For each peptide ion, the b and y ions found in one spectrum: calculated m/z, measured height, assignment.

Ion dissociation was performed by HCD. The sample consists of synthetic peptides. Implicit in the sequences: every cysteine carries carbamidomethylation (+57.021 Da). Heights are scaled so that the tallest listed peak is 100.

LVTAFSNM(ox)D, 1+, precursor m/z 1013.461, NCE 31
(213.160;31) <b2>
(281.080;100) <y2>
(314.207;49) <b3>
(385.245;37) <b4>
(395.123;62) <y3>
(482.155;46) <y4>
(532.313;21) <b5>
(629.224;44) <y5>

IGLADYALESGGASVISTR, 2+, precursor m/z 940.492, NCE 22
(171.113;2) <b2>
(175.119;7) <y1>
(276.167;10) <y2>
(284.197;8) <b3>
(355.234;7) <b4>
(363.199;51) <y3>
(470.261;17) <b5>
(476.283;41) <y4>
(575.351;8) <y5>
(633.324;24) <b6>
(662.383;28) <y6>
(704.361;43) <b7>
(733.420;12) <y7>
(790.442;28) <y8>
(798.897;3) <y16²⁺>
(817.445;33) <b8>
(847.463;67) <y9>
(855.439;8) <y17²⁺>
(883.950;3) <y18²⁺>
(934.495;100) <y10>
(946.488;48) <b9>
(1033.520;27) <b10>
(1063.538;90) <y11>
(1090.542;13) <b11>
(1147.563;11) <b12>
(1176.622;64) <y12>
(1218.600;21) <b13>
(1247.659;47) <y13>
(1305.632;3) <b14>
(1404.701;13) <b15>
(1410.722;23) <y14>
(1517.785;24) <b16>
(1525.749;17) <y15>

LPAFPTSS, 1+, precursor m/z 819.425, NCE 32
(193.082;3) <y2>
(211.144;24) <b2>
(282.181;59) <b3>
(294.130;7) <y3>
(391.182;100) <y4>
(429.250;34) <b4>
(526.302;2) <b5>
(538.251;29) <y5>
(627.350;4) <b6>
(706.341;16) <y7>
(714.382;2) <b7>

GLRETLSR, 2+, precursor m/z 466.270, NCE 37
(171.113;35) <b2>
(175.119;100) <y1>
(262.151;16) <y2>
(279.156;3) <b5²⁺>
(327.214;19) <b3>
(375.235;15) <y3>
(381.217;12) <y6²⁺>
(437.759;5) <y7²⁺>
(456.257;14) <b4>
(476.283;60) <y4>
(557.304;37) <b5>
(605.325;90) <y5>
(670.388;37) <b6>
(757.420;21) <b7>

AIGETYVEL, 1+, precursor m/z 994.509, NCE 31
(185.128;58) <b2>
(242.150;49) <b3>
(261.145;34) <y2>
(360.213;26) <y3>
(371.193;71) <b4>
(472.240;73) <b5>
(523.276;13) <y4>
(624.324;6) <y5>
(635.304;100) <b6>
(734.372;51) <b7>
(863.415;19) <b8>

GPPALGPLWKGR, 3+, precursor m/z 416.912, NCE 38
(155.081;59) <b2>
(175.119;17) <y1>
(232.140;18) <y2>
(252.134;2) <b3>
(323.171;2) <b4>
(330.203;2) <y5²⁺>
(360.235;28) <y3>
(378.729;21) <y6²⁺>
(407.240;29) <y7²⁺>
(436.255;6) <b5>
(463.782;7) <y8²⁺>
(499.301;4) <y9²⁺>
(546.315;53) <y4>
(659.399;23) <y5>
(756.452;50) <y6>
(813.473;100) <y7>
(926.557;56) <y8>
(997.594;41) <y9>

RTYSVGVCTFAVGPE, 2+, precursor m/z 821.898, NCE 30
(148.060;9) <y1>
(245.113;100) <y2>
(302.135;72) <y3>
(382.208;4) <b7²⁺>
(401.203;14) <y4>
(421.219;2) <b3>
(472.240;3) <y5>
(508.251;3) <b4>
(512.748;2) <b9²⁺>
(586.282;3) <b10²⁺>
(607.320;6) <b5>
(621.800;2) <b11²⁺>
(664.341;4) <b6>
(748.372;2) <b14²⁺>
(763.410;11) <b7>
(923.440;5) <b8>
(1024.488;7) <b9>
(1171.556;8) <b10>
(1242.594;30) <b11>
(1341.662;44) <b12>
(1398.683;32) <b13>

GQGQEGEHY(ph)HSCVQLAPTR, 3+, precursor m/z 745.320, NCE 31
(175.119;5) <y1>
(186.087;30) <b2>
(243.109;5) <b3>
(373.219;28) <y3>
(444.257;27) <y4>
(557.341;26) <y5>
(584.798;3) <y10²⁺>
(602.214;11) <b10²⁺>
(645.730;6) <b11²⁺>
(685.399;36) <y6>
(706.313;10) <y11²⁺>
(725.746;11) <b12²⁺>
(774.843;25) <y12²⁺>
(775.280;10) <b13²⁺>
(784.468;14) <y7>
(839.309;16) <b14²⁺>
(867.875;58) <y14²⁺>
(895.851;11) <b15²⁺>
(931.370;8) <b16²⁺>
(932.396;30) <y15²⁺>
(944.498;14) <y8>
(1024.936;100) <y17²⁺>
(1031.530;20) <y9>
(1168.589;5) <y10>
(1203.422;3) <b10>

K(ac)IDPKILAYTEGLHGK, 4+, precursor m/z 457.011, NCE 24
(204.134;2) <y2>
(256.153;2) <y5²⁺>
(284.197;11) <b2>
(312.689;1) <b5²⁺>
(320.674;1) <y6²⁺>
(341.193;3) <y3>
(369.231;1) <b6²⁺>
(371.198;5) <y7²⁺>
(399.224;57) <b3>
(401.224;2) <y11³⁺>
(452.730;4) <y8²⁺>
(454.277;2) <y4>
(461.292;3) <b8²⁺>
(476.273;100) <y13³⁺>
(488.248;5) <y9²⁺>
(511.299;12) <y5>
(514.616;2) <y14³⁺>
(542.824;1) <b9²⁺>
(544.790;6) <y10²⁺>
(552.310;1) <y15³⁺>
(601.332;8) <y11²⁺>
(624.372;1) <b5>
(640.341;9) <y6>
(665.380;4) <y12²⁺>
(737.456;1) <b6>
(741.389;8) <y7>
(904.452;3) <y8>
(921.577;1) <b8>
(975.489;3) <y9>

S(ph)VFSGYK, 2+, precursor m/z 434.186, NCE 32
(147.113;14) <y1>
(267.074;2) <b2>
(301.153;6) <y5²⁺>
(310.176;9) <y2>
(367.198;17) <y3>
(454.230;44) <y4>
(601.298;100) <y5>
(700.366;10) <y6>

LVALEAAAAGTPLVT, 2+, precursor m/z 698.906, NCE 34
(120.066;22) <y1>
(213.160;100) <b2>
(219.134;59) <y2>
(284.197;86) <b3>
(397.281;17) <b4>
(429.271;61) <y4>
(526.324;11) <b5>
(530.318;3) <y5>
(597.361;21) <b6>
(668.398;40) <b7>
(739.435;55) <b8>
(810.472;43) <b9>
(867.493;18) <b10>
(968.541;18) <b11>
(1065.594;4) <b12>

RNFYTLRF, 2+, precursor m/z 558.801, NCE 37
(166.086;59) <y1>
(271.151;12) <b2>
(322.187;12) <y2>
(341.669;6) <b5²⁺>
(418.220;30) <b3>
(435.271;10) <y3>
(476.262;41) <b7²⁺>
(536.319;17) <y4>
(581.283;42) <b4>
(682.331;100) <b5>
(699.382;59) <y5>
(795.415;62) <b6>
(846.451;42) <y6>
(960.494;64) <y7>

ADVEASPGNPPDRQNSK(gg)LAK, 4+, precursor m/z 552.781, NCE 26
(147.113;1) <y1>
(187.071;9) <b2>
(286.140;8) <b3>
(415.182;6) <b4>
(456.585;37) <y11³⁺>
(486.219;6) <b5>
(494.599;3) <y12³⁺>
(545.957;46) <y14³⁺>
(573.251;7) <b6>
(574.968;14) <y15³⁺>
(587.320;2) <y9²⁺>
(598.647;1) <y16³⁺>
(635.847;29) <y10²⁺>
(641.661;1) <y17³⁺>
(674.684;2) <y18³⁺>
(684.373;100) <y11²⁺>
(727.326;5) <b8>
(741.395;9) <y12²⁺>
(769.905;10) <y13²⁺>
(818.432;24) <y14²⁺>
(841.369;3) <b9>
(861.948;6) <y15²⁺>
(897.466;9) <y16²⁺>
(961.988;3) <y17²⁺>

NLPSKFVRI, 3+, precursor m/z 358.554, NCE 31
(132.102;2) <y1>
(228.134;5) <b2>
(288.203;16) <y2>
(331.721;8) <y5²⁺>
(375.237;22) <y6²⁺>
(387.271;30) <y3>
(423.763;41) <y7²⁺>
(534.340;100) <y4>
(662.435;46) <y5>
(749.467;97) <y6>
(846.520;3) <y7>